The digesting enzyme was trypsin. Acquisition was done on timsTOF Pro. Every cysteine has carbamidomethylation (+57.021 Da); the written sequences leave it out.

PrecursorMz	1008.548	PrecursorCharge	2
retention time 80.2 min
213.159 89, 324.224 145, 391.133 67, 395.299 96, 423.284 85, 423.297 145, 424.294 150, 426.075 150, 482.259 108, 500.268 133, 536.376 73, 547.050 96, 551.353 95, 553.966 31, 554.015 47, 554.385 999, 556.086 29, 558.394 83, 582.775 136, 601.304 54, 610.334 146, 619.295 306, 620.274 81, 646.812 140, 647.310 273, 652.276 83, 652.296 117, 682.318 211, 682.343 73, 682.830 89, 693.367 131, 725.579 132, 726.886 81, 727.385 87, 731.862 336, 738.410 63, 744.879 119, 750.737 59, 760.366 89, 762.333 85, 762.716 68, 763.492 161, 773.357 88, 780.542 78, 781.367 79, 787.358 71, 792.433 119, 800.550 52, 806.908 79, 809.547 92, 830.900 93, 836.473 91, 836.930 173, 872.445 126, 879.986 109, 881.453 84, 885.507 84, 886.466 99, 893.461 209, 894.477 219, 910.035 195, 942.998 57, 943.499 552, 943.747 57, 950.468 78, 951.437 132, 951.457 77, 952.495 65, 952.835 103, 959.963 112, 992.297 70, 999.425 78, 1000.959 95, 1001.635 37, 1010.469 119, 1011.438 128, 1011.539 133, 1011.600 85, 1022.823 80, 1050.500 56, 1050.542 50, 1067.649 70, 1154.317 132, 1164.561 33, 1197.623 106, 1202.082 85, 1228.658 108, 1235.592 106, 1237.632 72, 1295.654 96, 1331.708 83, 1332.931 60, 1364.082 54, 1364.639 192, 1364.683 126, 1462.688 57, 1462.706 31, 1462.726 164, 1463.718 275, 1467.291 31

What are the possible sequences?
{"HNAELSQAVVDAGAVPLLVL": "firm, 99%"}

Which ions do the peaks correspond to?
y5	554.385
b6	652.296
b9	950.468
b11	1164.561
b11^2+	582.775
b12	1235.592
b13^2+	646.812
b14^2+	682.343
b15	1462.726
b15^2+	731.862
b17^2+	836.930
b18^2+	893.461
b19^2+	942.998
y2-H2O	213.159
b7-H2O	762.333
int PLL	324.224
b15 13C	1463.718

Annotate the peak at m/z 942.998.
m/z 942.998 corresponds to b19^2+, i.e. the first 19 residues (HNAELSQAVVDAGAVPLLV), charge 2+.

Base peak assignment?
m/z 554.385, ion y5, the last 5 residues (PLLVL), charge 1+.

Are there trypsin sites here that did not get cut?
It has none.

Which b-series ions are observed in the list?
b6, b9, b11, b12, b13, b14, b15, b17, b18 and b19.